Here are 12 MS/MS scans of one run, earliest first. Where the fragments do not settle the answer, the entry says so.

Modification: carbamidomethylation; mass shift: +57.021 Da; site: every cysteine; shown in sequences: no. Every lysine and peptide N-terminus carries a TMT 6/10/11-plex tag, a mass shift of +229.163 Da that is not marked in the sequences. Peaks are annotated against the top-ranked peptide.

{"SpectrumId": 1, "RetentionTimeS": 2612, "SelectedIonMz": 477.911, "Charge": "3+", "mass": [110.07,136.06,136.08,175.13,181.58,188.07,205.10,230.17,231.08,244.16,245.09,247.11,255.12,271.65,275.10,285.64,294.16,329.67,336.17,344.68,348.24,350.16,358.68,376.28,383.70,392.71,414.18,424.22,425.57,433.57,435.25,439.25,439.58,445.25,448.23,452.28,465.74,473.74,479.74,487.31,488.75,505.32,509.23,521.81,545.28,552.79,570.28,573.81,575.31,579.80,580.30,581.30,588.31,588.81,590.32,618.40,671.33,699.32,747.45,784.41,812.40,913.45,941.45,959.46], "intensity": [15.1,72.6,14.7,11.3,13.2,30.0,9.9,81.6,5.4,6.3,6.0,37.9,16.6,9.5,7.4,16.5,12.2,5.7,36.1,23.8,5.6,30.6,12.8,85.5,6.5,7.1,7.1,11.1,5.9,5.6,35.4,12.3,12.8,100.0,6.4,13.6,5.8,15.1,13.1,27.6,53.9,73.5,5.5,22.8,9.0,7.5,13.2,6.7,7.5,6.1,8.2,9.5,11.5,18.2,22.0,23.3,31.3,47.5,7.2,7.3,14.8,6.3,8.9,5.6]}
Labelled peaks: 376.28 (y1 +K), 358.68 (y3(2+) +PY(+79.97)), 479.74 (y5(2+) +NQ), 812.40 (b5), 699.32 (y3-NH3), 350.16 (y3-NH3(2+)), 941.45 (y5-NH3), 570.28 (b3-NH3), 445.25 (a2), 784.41 (a5), 136.08 (Y immonium), 230.17 (intact tag)
Candidate peptides:
  ENNQPY(+79.97)K isolated at M+1 (0.40)

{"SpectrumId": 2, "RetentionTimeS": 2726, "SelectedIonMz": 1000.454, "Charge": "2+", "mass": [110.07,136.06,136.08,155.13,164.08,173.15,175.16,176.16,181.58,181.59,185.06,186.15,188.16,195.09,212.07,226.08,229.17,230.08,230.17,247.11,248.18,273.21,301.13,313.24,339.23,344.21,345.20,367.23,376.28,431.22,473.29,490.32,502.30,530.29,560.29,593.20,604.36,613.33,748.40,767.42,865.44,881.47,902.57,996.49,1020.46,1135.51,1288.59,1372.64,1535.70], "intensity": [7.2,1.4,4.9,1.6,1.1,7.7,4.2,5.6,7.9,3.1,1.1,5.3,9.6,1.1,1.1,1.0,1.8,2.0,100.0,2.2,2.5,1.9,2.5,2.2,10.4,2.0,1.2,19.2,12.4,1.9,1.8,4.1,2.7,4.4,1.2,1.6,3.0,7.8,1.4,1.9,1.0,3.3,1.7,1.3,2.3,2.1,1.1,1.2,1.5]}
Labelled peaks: 376.28 (y1 +K), 490.32 (y2 +N), 604.36 (y3 +N), 767.42 (y4 +Y), 881.47 (y5 +N), 996.49 (y6 +D), 1288.59 (y8 +YE), 367.23 (b1 +H), 530.29 (b2 +Y), 473.29 (y2-NH3), 613.33 (b3-H3PO4), 1020.46 (b6-H3PO4), 339.23 (a1), 502.30 (a2), 110.07 (H immonium), 136.08 (Y immonium), 230.17 (intact tag)
Candidate peptides:
  HYT(+79.97)YEDNYNNK isolated at M+1 (0.99)
PTMs: phosphorylation on T3
Protein match: Btz domain-containing protein (PF3D7_1415400, Q8ILU2)
Order not fixed by the main ion series: Y4-E5

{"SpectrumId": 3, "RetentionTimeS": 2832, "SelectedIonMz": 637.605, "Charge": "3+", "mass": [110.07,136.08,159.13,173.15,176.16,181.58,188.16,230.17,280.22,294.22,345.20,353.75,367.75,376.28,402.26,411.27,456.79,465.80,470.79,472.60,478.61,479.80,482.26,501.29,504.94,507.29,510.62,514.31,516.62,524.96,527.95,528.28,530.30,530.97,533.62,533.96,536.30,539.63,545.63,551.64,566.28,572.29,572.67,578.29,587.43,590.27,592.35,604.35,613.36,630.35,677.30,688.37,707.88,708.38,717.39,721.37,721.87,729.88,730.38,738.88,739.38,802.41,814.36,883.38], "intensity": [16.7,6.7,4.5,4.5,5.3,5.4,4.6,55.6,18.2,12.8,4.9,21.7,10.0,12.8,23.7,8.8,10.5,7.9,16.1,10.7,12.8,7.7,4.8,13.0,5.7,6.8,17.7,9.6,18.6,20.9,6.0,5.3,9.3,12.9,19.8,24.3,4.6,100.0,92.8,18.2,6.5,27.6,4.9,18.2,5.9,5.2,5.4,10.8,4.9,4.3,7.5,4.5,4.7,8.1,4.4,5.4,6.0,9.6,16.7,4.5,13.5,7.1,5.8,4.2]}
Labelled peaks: nothing assigned
Candidate peptides: no confident match

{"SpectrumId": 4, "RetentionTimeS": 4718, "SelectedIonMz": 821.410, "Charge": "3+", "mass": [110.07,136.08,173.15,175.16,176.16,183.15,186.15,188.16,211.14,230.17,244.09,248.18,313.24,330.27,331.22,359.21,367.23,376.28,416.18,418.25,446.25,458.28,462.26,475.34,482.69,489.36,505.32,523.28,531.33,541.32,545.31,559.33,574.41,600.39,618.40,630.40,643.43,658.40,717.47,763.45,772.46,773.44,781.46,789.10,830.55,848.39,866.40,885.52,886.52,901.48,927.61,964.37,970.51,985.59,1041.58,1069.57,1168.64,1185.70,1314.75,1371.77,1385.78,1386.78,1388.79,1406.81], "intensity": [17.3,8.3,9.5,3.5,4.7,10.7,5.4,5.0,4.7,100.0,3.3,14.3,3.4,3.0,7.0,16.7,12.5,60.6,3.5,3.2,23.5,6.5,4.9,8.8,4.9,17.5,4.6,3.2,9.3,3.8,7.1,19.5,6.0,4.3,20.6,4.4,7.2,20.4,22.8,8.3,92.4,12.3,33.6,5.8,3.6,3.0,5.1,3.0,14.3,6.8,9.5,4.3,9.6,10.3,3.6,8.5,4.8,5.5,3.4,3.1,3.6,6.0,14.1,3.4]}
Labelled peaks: 376.28 (y1 +K), 489.36 (y2 +I), 618.40 (y3 +E), 717.47 (y4 +V), 830.55 (y5 +I), 927.61 (y6 +P), 367.23 (b1 +H), 964.37 (b6), 482.69 (b6(2+)), 600.39 (y3-H2O), 523.28 (b3-H3PO4), 866.40 (b6-H3PO4), 110.07 (H immonium), 230.17 (intact tag)
Candidate peptides:
  HSS(+79.97)DNNINNDNPIVEIK isolated at M+1 (0.70)
  HS(+79.97)SDNNINNDNPIVEIK isolated at M+1 (0.30)
Too few site-determining ions to place the modification firmly.
Protein match: MI domain-containing protein (PF3D7_1411500, Q8ILY0)

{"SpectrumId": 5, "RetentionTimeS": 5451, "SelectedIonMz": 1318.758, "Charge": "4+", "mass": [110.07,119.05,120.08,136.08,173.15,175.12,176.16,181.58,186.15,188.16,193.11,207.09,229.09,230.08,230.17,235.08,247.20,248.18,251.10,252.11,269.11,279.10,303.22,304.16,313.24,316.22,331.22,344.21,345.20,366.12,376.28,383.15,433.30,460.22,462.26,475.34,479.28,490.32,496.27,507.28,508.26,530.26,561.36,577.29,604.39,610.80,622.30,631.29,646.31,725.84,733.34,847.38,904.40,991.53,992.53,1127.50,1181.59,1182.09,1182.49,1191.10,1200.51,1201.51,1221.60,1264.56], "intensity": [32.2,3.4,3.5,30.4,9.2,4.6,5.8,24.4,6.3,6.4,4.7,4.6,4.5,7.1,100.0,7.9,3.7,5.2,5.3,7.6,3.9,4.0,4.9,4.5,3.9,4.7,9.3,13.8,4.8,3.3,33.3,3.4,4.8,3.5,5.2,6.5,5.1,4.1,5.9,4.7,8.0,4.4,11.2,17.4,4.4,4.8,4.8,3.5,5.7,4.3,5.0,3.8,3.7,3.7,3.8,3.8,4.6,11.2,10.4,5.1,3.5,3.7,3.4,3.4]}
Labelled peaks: 376.28 (y1 +K), 561.36 (y3 +GQ), 991.53 (y6 +NCR), 496.27 (y6(2+)), 610.80 (y8(2+) +ND), 331.22 (b1 +T), 462.26 (b2 +M), 577.29 (b3 +D), 646.31 (b4-H3PO4), 733.34 (b5-H3PO4), 847.38 (b6-H3PO4), 904.40 (b7-H3PO4), 1182.49 (b9-H3PO4), 303.22 (a1), 383.15 (internal NHM), 110.07 (H immonium), 136.08 (Y immonium), 230.17 (intact tag), 992.53 (y6 13C)
Candidate peptides:
  TMDS(+79.97)SNGYDYVNHMDNVQYS(+79.97)YDTEEDEDDNDNDNCRGQK isolated at M+1 (0.20)
  TMDS(+79.97)SNGYDYVNHMDNVQYSYDT(+79.97)EEDEDDNDNDNCRGQK isolated at M+1 (0.15)
  TMDS(+79.97)SNGYDYVNHMDNVQYSY(+79.97)DTEEDEDDNDNDNCRGQK isolated at M+1 (0.10)
  TMDS(+79.97)SNGYDY(+79.97)VNHMDNVQYSYDTEEDEDDNDNDNCRGQK isolated at M+1 (0.10)
Too few site-determining ions to place the modification firmly.

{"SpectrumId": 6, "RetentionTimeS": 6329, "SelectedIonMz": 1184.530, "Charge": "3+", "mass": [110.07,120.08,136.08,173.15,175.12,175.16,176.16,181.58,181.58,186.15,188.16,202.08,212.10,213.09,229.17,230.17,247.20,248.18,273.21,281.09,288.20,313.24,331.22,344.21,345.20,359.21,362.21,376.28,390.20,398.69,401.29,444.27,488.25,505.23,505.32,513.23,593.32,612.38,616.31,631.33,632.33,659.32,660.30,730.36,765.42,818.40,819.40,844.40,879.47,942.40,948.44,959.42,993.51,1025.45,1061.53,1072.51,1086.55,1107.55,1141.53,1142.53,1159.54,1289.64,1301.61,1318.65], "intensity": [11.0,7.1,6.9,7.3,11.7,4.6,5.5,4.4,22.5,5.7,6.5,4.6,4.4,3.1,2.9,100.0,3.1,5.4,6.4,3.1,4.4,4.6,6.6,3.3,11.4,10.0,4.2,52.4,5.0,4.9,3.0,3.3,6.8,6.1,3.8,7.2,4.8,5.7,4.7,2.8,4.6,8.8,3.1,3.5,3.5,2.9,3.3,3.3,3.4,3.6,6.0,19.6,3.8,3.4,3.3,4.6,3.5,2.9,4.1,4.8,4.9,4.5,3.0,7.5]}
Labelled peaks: 175.12 (y1 +R), 288.20 (y2 +L), 401.29 (y3 +I), 765.42 (y6 +SNY), 879.47 (y7 +N), 993.51 (y8 +N), 1107.55 (y9 +N), 1318.65 (y11 +PN), 359.21 (b1 +E), 488.25 (b2 +E), 616.31 (b3 +Q), 730.36 (b4 +N), 844.40 (b5 +N), 959.42 (b6 +D), 1072.51 (b7 +L), 1159.54 (b8 +S), 1301.61 (y11-NH3), 942.40 (b6-NH3), 1141.53 (b8-H2O), 331.22 (a1), 120.08 (F immonium), 136.08 (Y immonium), 230.17 (intact tag), 1142.53 (b8-H2O 13C)
Candidate peptides:
  EEQNNDLSVFSSNEES(+79.97)NPNNNNSNYILR isolated at M+1 (0.40)
  EEQNNDLSVFSS(+79.97)NEESNPNNNNSNYILR isolated at M+1 (0.25)
  EEQNNDLSVFS(+79.97)SNEESNPNNNNSNYILR isolated at M+1 (0.25)
Too few site-determining ions to place the modification firmly.
Protein match: RNA-binding protein, putative (PF3D7_0927600, Q8I2N3)

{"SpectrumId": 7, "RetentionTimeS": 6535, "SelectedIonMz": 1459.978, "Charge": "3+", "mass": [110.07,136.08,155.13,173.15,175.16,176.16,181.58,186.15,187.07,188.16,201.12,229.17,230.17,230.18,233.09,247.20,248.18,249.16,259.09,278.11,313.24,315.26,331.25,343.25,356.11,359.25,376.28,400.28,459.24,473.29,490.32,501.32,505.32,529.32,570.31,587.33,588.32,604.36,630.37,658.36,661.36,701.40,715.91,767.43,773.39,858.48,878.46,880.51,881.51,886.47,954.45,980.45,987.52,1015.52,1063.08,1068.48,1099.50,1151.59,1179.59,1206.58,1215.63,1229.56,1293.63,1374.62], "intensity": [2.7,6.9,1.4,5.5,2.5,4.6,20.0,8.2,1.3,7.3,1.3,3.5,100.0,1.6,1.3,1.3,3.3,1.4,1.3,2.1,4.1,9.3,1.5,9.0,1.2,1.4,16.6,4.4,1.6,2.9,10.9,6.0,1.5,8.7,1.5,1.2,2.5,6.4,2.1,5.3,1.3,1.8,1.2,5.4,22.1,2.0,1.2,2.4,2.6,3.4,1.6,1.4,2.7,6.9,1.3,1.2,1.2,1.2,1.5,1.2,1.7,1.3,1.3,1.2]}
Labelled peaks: 376.28 (y1 +K), 490.32 (y2 +N), 604.36 (y3 +N), 767.43 (y4 +Y), 880.51 (y5 +L), 343.25 (b1 +L), 400.28 (b2 +G), 529.32 (b3 +E), 658.36 (b4 +E), 773.39 (b5 +D), 886.47 (b6 +L), 1015.52 (b7 +E), 359.25 (y1-NH3), 473.29 (y2-NH3), 587.33 (y3-NH3), 315.26 (a1), 501.32 (a3), 630.37 (a4), 858.48 (a6), 987.52 (a7), 588.32 (internal DKD), 136.08 (Y immonium), 230.17 (intact tag), 881.51 (y5 13C)
Candidate peptides:
  LGEEDLEY(+79.97)NSDNYDKDDYSDEDGNYLYNNK isolated at M+1 (0.25)
  LGEEDLEYNSDNYDKDDYSDEDGNY(+79.97)LYNNK isolated at M+1 (0.15)
  LGEEDLEYNSDNYDKDDYS(+79.97)DEDGNYLYNNK isolated at M+1 (0.15)
  LGEEDLEYNSDNYDKDDY(+79.97)SDEDGNYLYNNK isolated at M+1 (0.10)
Too few site-determining ions to place the modification firmly.

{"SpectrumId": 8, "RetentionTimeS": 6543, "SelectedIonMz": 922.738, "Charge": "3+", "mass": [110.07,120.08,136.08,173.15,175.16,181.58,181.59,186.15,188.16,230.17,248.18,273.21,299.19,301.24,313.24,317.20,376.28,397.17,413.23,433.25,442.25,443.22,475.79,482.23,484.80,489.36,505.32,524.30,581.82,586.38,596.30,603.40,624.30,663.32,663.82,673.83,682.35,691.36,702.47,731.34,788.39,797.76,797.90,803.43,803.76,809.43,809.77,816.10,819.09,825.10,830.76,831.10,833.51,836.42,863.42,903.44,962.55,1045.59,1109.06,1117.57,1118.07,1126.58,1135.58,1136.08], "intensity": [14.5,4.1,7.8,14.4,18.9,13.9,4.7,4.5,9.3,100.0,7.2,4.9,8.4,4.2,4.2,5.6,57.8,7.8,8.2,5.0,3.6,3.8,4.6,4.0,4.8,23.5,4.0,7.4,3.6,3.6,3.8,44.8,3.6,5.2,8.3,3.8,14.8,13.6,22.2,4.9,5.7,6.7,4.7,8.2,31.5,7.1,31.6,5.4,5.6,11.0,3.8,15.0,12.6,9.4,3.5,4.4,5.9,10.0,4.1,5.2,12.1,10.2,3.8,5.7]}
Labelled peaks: 376.28 (y1 +K), 489.36 (y2 +L), 603.40 (y3 +N), 702.47 (y4 +V), 833.51 (y5 +M), 962.55 (y6 +E), 397.17 (b1 +S(+79.97)), 624.30 (b3 +NI), 586.38 (y3-NH3), 1045.59 (y7-CH4SO), 413.23 (b2-H3PO4), 482.23 (b6-H3PO4(2+)), 596.30 (a3), 230.17 (intact tag)
Candidate peptides:
  S(+79.97)NIS(+79.97)RNISNS(+79.97)DM(+15.99)EMVNLK (0.40)
  S(+79.97)NISRNIS(+79.97)NS(+79.97)DM(+15.99)EMVNLK (0.30)
  S(+79.97)NIS(+79.97)RNIS(+79.97)NSDM(+15.99)EMVNLK (0.25)
Too few site-determining ions to place the modification firmly.
Protein match: Protein CINCH (PF3D7_0407800, Q9U0K8)

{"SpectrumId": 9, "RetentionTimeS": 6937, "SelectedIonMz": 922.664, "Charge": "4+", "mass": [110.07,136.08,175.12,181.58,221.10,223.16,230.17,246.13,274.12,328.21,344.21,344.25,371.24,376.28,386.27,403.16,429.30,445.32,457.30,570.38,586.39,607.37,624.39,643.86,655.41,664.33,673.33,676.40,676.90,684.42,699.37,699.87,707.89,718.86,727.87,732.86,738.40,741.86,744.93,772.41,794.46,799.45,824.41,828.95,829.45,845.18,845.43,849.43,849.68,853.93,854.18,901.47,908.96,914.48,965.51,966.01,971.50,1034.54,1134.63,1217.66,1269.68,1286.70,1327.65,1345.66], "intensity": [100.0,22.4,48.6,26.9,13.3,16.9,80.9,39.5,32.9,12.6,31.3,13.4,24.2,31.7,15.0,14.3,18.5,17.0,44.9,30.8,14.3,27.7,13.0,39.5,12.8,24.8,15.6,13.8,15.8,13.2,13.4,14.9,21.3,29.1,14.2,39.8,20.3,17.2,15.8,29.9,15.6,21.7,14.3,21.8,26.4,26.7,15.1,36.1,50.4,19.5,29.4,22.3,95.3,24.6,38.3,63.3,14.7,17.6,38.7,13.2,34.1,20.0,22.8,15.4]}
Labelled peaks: 175.12 (y1 +R), 371.24 (y3 +PV), 624.39 (y5 +PR), 1286.70 (y11), 643.86 (y11(2+)), 707.89 (y12(2+) +Q), 772.41 (y13(2+) +E), 828.95 (y14(2+) +I), 908.96 (y15(2+) +C), 965.51 (y16(2+) +I), 386.27 (b1 +R), 586.39 (b3 +TV), 607.37 (y5-NH3), 738.40 (y6-NH3), 901.47 (y7-NH3), 1269.68 (y11-NH3), 699.37 (y12-NH3(2+)), 655.41 (b4-H3PO4), 328.21 (b4-H3PO4(2+)), 403.16 (internal CIE), 110.07 (H immonium), 136.08 (Y immonium), 230.17 (intact tag), 699.87 (y12-NH3(2+) 13C), 829.45 (y14(2+) 13C), 966.01 (y16(2+) 13C)
Candidate peptides:
  RTVS(+79.97)FS(+79.97)S(+79.97)EEEHICIEQPASLYMPRPVR (0.85)
PTMs: phosphorylation on S4, phosphorylation on S6 and phosphorylation on S7
Protein match: Ribosome quality control complex subunit 2 (PF3D7_1202600, A0A144A0J9)
Order not fixed by the main ion series: T2-V3, S4-H11, P17-M22, P23-R24, P25-V26

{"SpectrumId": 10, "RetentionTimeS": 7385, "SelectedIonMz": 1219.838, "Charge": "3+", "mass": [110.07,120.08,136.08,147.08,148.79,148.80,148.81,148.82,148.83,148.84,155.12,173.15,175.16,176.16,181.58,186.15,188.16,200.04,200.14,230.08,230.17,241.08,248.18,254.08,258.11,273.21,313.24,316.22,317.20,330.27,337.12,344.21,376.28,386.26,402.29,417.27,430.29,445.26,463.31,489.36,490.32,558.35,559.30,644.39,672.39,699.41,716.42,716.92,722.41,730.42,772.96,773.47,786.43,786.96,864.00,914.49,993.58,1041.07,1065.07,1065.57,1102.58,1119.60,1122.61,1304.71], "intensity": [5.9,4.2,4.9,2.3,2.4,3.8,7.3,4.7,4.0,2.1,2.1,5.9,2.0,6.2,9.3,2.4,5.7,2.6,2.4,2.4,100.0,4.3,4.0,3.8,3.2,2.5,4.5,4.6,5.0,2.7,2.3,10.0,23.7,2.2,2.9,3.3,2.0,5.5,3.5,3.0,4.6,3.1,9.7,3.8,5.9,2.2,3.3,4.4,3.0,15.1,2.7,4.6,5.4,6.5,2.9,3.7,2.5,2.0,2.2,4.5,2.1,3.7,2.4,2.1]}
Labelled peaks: 147.08 (y1 +Q), 344.21 (b1 +N), 445.26 (b2 +T), 559.30 (b3 +N), 672.39 (b4 +I), 786.43 (b5 +N), 914.49 (b6 +Q), 1102.58 (b8 +ST), 730.42 (b9(2+) +K), 786.96 (b10(2+) +L), 1065.07 (b15(2+)), 258.11 (y2-H2O), 316.22 (a1), 417.27 (a2), 644.39 (a4), 120.08 (F immonium), 230.17 (intact tag), 1065.57 (b15(2+) 13C)
Candidate peptides:
  NTNINQSTKLPTEDNVEDFS(+79.97)M(+15.99)S(+79.97)S(+79.97)DEQ (0.65)
  NTNINQSTKLPT(+79.97)EDNVEDFS(+79.97)M(+15.99)SS(+79.97)DEQ (0.05)
Too few site-determining ions to place the modification firmly.

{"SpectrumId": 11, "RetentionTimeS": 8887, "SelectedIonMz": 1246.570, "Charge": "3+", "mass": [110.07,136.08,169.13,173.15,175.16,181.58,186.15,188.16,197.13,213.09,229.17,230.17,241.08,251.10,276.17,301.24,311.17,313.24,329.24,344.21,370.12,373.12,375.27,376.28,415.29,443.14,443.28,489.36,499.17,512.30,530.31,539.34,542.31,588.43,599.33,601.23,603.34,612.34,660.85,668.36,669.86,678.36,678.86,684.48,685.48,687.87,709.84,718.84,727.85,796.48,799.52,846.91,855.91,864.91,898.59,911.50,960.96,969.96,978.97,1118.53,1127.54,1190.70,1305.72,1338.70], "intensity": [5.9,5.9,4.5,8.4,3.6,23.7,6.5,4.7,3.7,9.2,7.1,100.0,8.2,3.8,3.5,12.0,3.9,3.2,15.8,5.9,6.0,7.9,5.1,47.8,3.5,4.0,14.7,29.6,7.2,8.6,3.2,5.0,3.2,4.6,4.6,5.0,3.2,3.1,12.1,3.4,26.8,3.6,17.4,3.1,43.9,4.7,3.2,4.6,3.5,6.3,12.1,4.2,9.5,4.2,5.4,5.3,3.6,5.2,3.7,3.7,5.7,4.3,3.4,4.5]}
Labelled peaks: 376.28 (y1 +K), 489.36 (y2 +L), 588.43 (y3 +V), 685.48 (y4 +P), 799.52 (y5 +N), 898.59 (y6 +V), 1190.70 (y8 +YE), 1305.72 (y9 +D), 329.24 (b1 +V), 443.28 (b2 +N), 530.31 (b3 +S), 512.30 (b3-H2O), 599.33 (b4-H3PO4), 727.85 (b9-H3PO4(2+)), 301.24 (a1), 415.29 (a2), 311.17 (internal VNP), 373.12 (internal DPC), 601.23 (internal PCDLD), 136.08 (Y immonium), 230.17 (intact tag)
Candidate peptides:
  VNSS(+79.97)S(+79.97)EKSDPCDLDS(+79.97)IDYEVNPVLK (0.35)
  VNSS(+79.97)SEKS(+79.97)DPCDLDS(+79.97)IDYEVNPVLK (0.30)
  VNSSS(+79.97)EKS(+79.97)DPCDLDS(+79.97)IDYEVNPVLK (0.15)
  VNSS(+79.97)S(+79.97)EKS(+79.97)DPCDLDSIDYEVNPVLK (0.05)
Too few site-determining ions to place the modification firmly.
Protein match: CDT1-like protein, putative (PF3D7_1343300, A0A5K1K996)

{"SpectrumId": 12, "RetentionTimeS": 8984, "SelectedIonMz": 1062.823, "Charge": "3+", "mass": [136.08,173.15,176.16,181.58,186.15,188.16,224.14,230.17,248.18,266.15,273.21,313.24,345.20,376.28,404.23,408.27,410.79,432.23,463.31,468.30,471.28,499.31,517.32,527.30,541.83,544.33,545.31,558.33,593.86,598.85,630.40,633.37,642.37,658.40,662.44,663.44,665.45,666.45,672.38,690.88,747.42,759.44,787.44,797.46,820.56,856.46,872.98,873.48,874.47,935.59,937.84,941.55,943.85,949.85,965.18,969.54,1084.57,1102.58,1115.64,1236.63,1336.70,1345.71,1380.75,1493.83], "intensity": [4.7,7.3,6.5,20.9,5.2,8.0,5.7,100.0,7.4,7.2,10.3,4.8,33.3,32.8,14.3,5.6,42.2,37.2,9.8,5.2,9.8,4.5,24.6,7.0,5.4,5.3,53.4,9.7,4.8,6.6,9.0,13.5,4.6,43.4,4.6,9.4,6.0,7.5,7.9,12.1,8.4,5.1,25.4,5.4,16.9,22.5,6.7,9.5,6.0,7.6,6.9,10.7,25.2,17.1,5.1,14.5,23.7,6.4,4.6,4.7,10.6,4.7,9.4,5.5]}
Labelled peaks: 376.28 (y1 +K), 820.56 (y3 +SK), 410.79 (y3(2+)), 935.59 (y4 +D), 468.30 (y4(2+)), 541.83 (y5(2+) +F), 598.85 (y6(2+) +N), 345.20 (b1 +D), 432.23 (b2 +S), 545.31 (b3 +L), 658.40 (b4 +L), 787.44 (b5 +E), 633.37 (y7-H3PO4(2+)), 1380.75 (y8-H3PO4), 690.88 (y8-H3PO4(2+)), 1493.83 (y9-H3PO4), 747.42 (y9-H3PO4(2+)), 527.30 (b3-H2O), 856.46 (b6-H3PO4), 969.54 (b7-H3PO4), 1084.57 (b8-H3PO4), 404.23 (a2), 517.32 (a3), 630.40 (a4), 759.44 (a5), 230.17 (intact tag)
Candidate peptides:
  DSLLES(+79.97)IDM(+15.99)S(+79.97)VLDS(+79.97)NFDSKK (0.35)
  DSILES(+79.97)IDM(+15.99)S(+79.97)VLDS(+79.97)NFDSKK (0.35)
I/L variants: identical fragment masses.

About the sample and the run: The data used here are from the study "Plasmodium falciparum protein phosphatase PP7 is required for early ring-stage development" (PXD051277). This one is from Plasmodium falciparum 3D7. Sample conditions: strain: 3D7 DiCre PP7-HA:loxP; material: schizonts (saponin-lysed parasite pellet); medium: RPMI 1640 with Albumax II in human erythrocytes; extract: SMOAC phosphopeptide enrichment, basic reversed-phase fractionation; tmt channels: vehicle (DMSO) vs rapamycin-induced PP7 disruption, 5 each; fraction: fraction 4. Proteolysis: trypsin. MS/MS on Orbitrap Eclipse, fragmentation by HCD.